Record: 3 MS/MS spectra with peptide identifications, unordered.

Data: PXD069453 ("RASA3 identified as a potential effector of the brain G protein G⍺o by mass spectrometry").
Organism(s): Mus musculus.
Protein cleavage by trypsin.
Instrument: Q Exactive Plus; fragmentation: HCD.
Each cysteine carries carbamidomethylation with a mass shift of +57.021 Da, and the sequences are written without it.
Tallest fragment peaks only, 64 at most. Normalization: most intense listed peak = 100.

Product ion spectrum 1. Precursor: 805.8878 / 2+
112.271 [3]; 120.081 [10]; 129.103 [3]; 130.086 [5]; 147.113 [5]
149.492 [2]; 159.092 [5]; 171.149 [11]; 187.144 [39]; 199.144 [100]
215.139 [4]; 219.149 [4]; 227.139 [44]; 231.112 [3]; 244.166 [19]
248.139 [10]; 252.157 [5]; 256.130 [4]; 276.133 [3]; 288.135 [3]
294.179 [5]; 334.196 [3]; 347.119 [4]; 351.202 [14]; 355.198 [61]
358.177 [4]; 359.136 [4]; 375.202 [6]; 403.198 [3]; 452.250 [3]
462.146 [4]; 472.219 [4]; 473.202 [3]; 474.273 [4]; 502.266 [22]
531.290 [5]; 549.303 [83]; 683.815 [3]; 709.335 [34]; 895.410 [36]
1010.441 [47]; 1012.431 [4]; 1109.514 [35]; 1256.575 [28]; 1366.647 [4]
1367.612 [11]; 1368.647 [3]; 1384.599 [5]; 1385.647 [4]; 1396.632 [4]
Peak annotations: 147.113 [y1], 294.179 [y2], 351.202 [y3], 452.250 [y4], 549.303 [y5], 709.335 [y6], 895.410 [y7], 1010.441 [y8], 1109.514 [y9], 1256.575 [y10], 227.139 [b2], 355.198 [b3], 502.266 [b4], 129.103 [y1-H2O], 130.086 [y1-NH3], 531.290 [y5-H2O], 1367.612 [y11-NH3], 683.815 [y11-H2O^2], 199.144 [a2], 474.273 [a4], 248.139 [internal QF-CO], 256.130 [internal PTG], 276.133 [internal QF], 347.119 [internal WC], 359.136 [internal CPT], 375.202 [internal QFV], 403.198 [internal PTGF], 462.146 [internal DWC], 120.081 [immonium F], 159.092 [immonium W]
Best match: (+26)-SIQFVDWCPTGFK - 85%; or something else - 15%

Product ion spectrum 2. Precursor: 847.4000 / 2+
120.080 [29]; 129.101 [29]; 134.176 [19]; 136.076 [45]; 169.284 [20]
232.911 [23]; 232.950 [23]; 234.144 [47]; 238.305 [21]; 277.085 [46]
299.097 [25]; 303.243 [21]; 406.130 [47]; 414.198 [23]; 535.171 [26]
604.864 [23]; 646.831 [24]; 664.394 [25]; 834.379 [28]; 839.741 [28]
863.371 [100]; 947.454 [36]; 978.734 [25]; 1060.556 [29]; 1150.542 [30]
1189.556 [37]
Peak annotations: 234.144 [y2], 834.379 [y7], 947.454 [y8], 1060.556 [y9], 277.085 [b2], 406.130 [b3], 535.171 [b4], 129.101 [y1-H2O]
Best match: M(ox)EEEVLLLEDQN(deam)SK - 85%; or M(ox)EEEVLLLEDQ(deam)NSK - 5%

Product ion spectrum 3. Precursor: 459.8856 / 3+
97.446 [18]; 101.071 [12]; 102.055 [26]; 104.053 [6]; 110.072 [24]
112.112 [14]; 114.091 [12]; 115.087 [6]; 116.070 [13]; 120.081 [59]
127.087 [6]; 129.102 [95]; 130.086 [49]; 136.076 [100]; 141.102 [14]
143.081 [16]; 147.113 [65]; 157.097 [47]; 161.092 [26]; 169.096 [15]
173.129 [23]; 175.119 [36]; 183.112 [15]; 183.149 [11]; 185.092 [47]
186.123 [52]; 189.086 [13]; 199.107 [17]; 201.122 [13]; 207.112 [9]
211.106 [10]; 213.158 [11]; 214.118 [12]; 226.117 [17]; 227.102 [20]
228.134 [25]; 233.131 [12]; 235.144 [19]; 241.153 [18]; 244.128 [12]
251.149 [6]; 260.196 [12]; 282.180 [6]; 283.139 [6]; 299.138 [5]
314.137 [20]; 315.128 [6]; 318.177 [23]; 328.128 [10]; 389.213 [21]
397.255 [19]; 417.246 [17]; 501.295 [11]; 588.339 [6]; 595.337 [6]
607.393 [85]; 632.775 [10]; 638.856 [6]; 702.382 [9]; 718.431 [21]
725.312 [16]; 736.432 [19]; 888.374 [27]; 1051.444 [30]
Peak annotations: 147.113 [y1], 318.177 [y3], 389.213 [y4], 725.312 [y7], 888.374 [y8], 1051.444 [y9], 632.775 [y11^2], 228.134 [b2], 129.102 [y1-H2O], 130.086 [y1-NH3], 244.128 [y2-NH3], 211.106 [b2-NH3], 136.076 [immonium Y]
Best match: INVYYNEAAGNK with a sodium ion in place of a proton (+21.982 Da); the site is not settled - 90%